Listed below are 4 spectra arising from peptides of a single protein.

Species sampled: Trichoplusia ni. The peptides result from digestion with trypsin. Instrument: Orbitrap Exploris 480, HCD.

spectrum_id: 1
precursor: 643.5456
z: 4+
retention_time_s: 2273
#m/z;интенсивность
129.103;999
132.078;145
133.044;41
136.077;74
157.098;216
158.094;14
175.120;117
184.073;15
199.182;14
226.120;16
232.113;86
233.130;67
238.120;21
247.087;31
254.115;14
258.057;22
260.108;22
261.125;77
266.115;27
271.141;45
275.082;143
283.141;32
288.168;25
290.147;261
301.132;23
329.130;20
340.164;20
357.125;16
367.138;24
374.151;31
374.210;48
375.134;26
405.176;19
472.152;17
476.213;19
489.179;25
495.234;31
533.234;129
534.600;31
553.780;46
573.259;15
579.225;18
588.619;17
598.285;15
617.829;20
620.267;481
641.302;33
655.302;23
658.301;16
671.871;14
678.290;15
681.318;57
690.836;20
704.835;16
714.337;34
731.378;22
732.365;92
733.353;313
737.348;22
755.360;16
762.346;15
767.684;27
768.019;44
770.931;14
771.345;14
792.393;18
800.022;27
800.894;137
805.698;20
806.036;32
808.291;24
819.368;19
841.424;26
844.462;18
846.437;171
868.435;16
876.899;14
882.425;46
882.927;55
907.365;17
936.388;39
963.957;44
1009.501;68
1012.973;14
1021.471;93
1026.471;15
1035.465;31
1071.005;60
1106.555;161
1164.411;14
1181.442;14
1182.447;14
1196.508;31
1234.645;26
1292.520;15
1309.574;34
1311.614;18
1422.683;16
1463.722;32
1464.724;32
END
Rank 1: GVNC[+57.0215]VDYYHGGDKPYLISGADDR
Est. probability: 99%
Fragment ions:
- a2, 129.10
- y6, 620.27
- y7, 733.35
- y2, 290.15
- b2, 157.10
- y8, 846.44
- y10, 1106.56
- internal NC[+57.0215], 275.08
- y15^2+, 800.89
- y5, 533.23
- y1, 175.12
- y18^2+, 1021.47
- y14^2+, 732.37
- internal C[+57.0215]V-CO, 232.11
- internal PY, 261.13
- Y immonium, 136.08
- y9, 1009.50
- internal PY-CO, 233.13
- y19^2+, 1071.01
- y18^3+, 681.32
- y16^2+ isotope, 882.93
- internal PYL, 374.21
- y10^2+, 553.78
- y16^2+, 882.43
- b3, 271.14
- y17^2+, 963.96
- y20^3+ isotope, 768.02
- C(cam) immonium, 133.04
- y19^3+, 714.34
- y14 isotope, 1464.72
- y21^3+ isotope, 806.04
- y14, 1463.72
- internal NC[+57.0215]-CO, 247.09
- internal VNC[+57.0215], 374.15
- y20^3+, 767.68
- internal C[+57.0215]VD, 375.13
- y11, 1234.65
- internal NC[+57.0215]VD, 489.18
- internal HGGD, 367.14
- internal YH, 301.13
- internal C[+57.0215]V, 260.11
- y11^2+, 617.83
- y21^3+, 805.70
- y4, 476.21
- y3, 405.18
- internal DYYH, 579.23
- y16^3+, 588.62
- b3-NH3, 254.12
- y1-NH3, 158.09

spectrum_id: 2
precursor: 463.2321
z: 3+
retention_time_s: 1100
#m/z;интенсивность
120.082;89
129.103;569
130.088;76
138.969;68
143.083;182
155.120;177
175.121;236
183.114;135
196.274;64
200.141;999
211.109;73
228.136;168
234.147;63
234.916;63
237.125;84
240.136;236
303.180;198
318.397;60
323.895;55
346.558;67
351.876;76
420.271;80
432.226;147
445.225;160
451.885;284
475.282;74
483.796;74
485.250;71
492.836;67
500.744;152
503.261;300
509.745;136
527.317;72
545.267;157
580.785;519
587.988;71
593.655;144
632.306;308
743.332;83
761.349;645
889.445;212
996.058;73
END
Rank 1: NLAAEKEEAEQR
Est. probability: 99%
Fragment ions:
- a2, 200.14
- y6, 761.35
- y10^2+, 580.79
- y5, 632.31
- y4, 503.26
- y1, 175.12
- y7, 889.45
- y2, 303.18
- internal AA, 143.08
- b2, 228.14
- y7^2+, 445.23
- y9^2+, 545.27
- y8-H2O^2+, 500.74
- y3, 432.23
- y8^2+, 509.75
- y6-H2O, 743.33
- b2-NH3, 211.11
- y4-H2O, 485.25

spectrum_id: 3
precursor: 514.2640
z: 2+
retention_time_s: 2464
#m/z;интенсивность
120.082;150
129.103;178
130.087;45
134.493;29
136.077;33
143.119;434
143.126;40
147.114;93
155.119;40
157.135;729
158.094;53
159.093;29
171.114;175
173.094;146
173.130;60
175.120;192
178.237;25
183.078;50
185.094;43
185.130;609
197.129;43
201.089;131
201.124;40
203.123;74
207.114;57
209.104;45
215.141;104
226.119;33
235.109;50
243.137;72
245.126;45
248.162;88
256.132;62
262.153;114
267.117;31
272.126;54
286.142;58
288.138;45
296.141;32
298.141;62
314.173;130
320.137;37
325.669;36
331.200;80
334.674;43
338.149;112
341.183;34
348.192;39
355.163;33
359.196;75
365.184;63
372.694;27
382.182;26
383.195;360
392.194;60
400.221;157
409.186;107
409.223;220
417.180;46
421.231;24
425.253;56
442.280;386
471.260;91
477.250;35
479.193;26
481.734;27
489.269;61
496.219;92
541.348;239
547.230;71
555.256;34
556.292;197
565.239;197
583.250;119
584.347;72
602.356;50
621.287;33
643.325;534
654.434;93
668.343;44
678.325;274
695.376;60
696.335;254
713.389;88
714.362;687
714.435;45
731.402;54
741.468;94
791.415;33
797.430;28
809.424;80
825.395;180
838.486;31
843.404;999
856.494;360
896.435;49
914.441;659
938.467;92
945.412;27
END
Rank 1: LAEASFFSR
Est. probability: 99%
Fragment ions:
- y7, 843.40
- a2, 157.14
- y6, 714.36
- y8, 914.44
- b2, 185.13
- y5, 643.33
- y3, 409.22
- y4, 556.29
- y1, 175.12
- y7-H2O, 825.40
- F immonium, 120.08
- internal AE-CO, 173.09
- internal AE, 201.09
- b3, 314.17
- y2, 262.15
- y3-NH3, 392.19
- internal SF-CO, 207.11
- internal AEA, 272.13
- y1-NH3, 158.09
- internal SF, 235.11
- internal AE-H2O, 183.08
- y8-H2O, 896.44
- y2-NH3, 245.13

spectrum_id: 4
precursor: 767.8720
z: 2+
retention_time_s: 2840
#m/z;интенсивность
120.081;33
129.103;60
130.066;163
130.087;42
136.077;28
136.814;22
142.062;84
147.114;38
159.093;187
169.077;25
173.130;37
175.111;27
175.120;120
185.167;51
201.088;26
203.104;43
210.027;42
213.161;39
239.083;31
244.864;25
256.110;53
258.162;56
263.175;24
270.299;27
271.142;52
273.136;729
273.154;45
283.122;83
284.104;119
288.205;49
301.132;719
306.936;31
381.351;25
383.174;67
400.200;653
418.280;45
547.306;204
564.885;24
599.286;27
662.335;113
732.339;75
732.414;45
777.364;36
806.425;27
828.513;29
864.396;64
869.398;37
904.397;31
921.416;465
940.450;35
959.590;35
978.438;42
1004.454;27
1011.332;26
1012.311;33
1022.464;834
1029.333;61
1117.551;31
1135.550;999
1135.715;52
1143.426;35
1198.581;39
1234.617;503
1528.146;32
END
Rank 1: NWVITGSDDMQIR
Est. probability: 99%
Fragment ions:
- y10, 1135.55
- y9, 1022.46
- a2, 273.14
- b2, 301.13
- b3, 400.20
- y11, 1234.62
- y8, 921.42
- y4, 547.31
- W immonium, 159.09
- y1, 175.12
- b2-NH3, 284.10
- y5, 662.34
- b2-H2O, 283.12
- b3-NH3, 383.17
- y7, 864.40
- internal VI-CO, 185.17
- y2, 288.21
- internal VI, 213.16
- y6, 777.36
- y8-NH3, 904.40
- y9-H2O, 1004.45

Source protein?
Coatomer subunit beta' (LOC113504086, A0A7E5WNS7).

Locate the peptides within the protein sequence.
NWVITGSDDMQIR (70-82), GVNCVDYYHGGDKPYLISGADDR (187-209), LAEASFFSR (768-776), NLAAEKEEAEQR (854-865).

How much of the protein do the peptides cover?
Residue count: 57 covered of 940 total (6%).